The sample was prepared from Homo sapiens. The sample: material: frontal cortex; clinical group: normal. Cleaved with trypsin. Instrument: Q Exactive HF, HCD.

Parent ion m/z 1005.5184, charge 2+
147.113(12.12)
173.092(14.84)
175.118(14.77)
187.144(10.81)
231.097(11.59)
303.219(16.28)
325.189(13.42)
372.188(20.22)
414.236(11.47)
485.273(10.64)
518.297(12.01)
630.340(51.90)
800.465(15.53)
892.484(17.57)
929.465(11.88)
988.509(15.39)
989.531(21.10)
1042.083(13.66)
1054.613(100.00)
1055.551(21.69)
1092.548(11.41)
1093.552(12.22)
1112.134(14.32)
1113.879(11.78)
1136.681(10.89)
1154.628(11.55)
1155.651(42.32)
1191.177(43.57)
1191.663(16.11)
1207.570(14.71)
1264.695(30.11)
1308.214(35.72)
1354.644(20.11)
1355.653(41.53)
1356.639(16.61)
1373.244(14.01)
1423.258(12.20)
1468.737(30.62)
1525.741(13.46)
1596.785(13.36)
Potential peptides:
* (cam)-AKDINQEVYNFLATAGAK, doubtful, 35%
* anything else, leaning, 65%
Observed mass: 2009.022 Da
Assigned peaks: 147.113 y1; 372.188 b3; 485.273 b4; 518.297 y6; 892.484 y9; 1055.551 y10; 1154.628 y11; 1525.741 y14